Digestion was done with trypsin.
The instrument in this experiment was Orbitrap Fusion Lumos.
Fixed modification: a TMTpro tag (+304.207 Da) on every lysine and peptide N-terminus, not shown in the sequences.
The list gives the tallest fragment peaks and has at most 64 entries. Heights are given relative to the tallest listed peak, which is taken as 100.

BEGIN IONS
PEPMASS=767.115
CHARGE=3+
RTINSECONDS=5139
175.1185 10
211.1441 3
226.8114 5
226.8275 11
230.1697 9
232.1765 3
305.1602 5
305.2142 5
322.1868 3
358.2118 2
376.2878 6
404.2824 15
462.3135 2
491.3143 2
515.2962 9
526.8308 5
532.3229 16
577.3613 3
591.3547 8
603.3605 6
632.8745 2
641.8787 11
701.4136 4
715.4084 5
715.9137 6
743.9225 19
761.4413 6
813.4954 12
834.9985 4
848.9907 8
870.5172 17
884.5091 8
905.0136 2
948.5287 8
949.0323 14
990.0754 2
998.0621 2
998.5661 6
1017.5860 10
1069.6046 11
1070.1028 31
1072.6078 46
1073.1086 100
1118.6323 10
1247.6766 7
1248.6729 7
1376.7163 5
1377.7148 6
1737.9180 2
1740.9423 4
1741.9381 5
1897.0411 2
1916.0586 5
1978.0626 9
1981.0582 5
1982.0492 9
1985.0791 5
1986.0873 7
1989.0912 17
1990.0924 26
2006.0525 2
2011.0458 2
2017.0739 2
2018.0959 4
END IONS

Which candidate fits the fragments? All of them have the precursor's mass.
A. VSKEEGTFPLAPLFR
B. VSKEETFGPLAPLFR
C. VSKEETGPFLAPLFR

It is B, VSKEETFGPLAPLFR. Matches (b and y ions) = 18 for A, 22 for B and 18 for C.

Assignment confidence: almost certain, 99%
Annotation: 175.1185 y1 | 305.1602 y2-NH3 | 305.2142 intact tag | 322.1868 y2 | 358.2118 internal PLF | 376.2878 a1 | 404.2824 b1 | 462.3135 b3²⁺ | 491.3143 b2 | 515.2962 y4-NH3 | 526.8308 b4²⁺ | 532.3229 y4 | 591.3547 b5²⁺ | 603.3605 y5 | 632.8745 b6-H2O²⁺ | 641.8787 b6²⁺ | 715.4084 b7²⁺ | 715.9137 b7²⁺ 13C | 743.9225 b8²⁺ | 761.4413 p-NH3³⁺ | 813.4954 y7 | 848.9907 b10²⁺ | 870.5172 y8 | 884.5091 b11²⁺ | 905.0136 y13²⁺ | 948.5287 y14²⁺ | 949.0323 y14²⁺ 13C | 1017.5860 y9 | 1118.6323 y10 | 1247.6766 y11 | 1248.6729 y11 13C | 1376.7163 y12 | 1377.7148 y12 13C